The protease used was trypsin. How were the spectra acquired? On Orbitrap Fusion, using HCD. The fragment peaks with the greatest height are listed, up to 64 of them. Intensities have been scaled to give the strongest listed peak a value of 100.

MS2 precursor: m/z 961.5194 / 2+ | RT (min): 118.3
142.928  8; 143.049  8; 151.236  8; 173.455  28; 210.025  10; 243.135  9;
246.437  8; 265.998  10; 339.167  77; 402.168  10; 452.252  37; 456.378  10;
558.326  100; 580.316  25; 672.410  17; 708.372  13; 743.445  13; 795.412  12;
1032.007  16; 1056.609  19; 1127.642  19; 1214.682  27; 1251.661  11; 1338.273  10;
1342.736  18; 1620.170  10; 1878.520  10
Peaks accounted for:
mz,ion
558.326,y6
1127.642,y12
1214.682,y13 +S
1342.736,y14 +Q
339.167,b3 +[-17.0265]-QVQ
452.252,b4 +L
580.316,b5 +Q
708.372,b6 +Q
795.412,b7 +S
Shortlist: {"[-17.0265]-QVQLQQSGGDLVKPGGSLK": "90%"}
Calculated monoisotopic mass: 1921.0269 Da
Error: -1.4 ppm